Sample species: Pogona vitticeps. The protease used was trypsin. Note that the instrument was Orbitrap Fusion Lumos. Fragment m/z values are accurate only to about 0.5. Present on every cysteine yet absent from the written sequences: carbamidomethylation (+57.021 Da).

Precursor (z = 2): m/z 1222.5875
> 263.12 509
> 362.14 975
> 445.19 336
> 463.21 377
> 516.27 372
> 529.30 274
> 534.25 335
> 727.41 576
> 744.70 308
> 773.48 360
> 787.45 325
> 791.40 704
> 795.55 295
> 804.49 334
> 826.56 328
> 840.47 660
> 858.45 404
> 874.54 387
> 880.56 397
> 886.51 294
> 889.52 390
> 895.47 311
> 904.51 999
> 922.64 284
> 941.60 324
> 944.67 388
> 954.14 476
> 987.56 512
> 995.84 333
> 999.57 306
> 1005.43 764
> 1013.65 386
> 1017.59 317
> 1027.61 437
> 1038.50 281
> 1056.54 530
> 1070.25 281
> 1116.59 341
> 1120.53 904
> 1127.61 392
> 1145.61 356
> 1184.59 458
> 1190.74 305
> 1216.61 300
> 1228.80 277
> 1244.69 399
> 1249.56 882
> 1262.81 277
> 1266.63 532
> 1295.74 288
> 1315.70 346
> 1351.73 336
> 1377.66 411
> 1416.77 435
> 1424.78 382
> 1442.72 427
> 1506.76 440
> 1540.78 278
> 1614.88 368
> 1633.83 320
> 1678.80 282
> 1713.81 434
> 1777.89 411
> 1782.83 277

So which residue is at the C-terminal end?
It is alanine (A).

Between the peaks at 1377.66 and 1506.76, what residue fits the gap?
With a residue mass of 129.04, glutamate (E) matches the gap of 129.10.

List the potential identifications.
M[Oxidation]DVTAKELTDEKETAVEFLSTA
Estimated confidence: 0.99

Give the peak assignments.
  263.12 b2
  362.14 b3
  445.19 b4-H2O
  463.21 b4
  516.27 b5-H2O
  534.25 b5
  791.40 b7
  795.55 b14-H2O++
  886.51 b8-H2O
  904.51 b8
  954.14 b17++
  987.56 b9-H2O
  1005.43 b9
  1027.61 b18++
  1120.53 b10
  1249.56 b11
  1377.66 b12
  1506.76 b13
  1540.78 y14
  1678.80 b15
  1777.89 b16
  1782.83 y16

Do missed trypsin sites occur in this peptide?
n = 2; after K6 and K12.

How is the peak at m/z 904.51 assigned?
That peak, m/z 904.51, is b8: the first 8 residues (MDVTAKEL), charge 1+.

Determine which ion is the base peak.
m/z 904.51: b8, the first 8 residues (MDVTAKEL), charge 1+.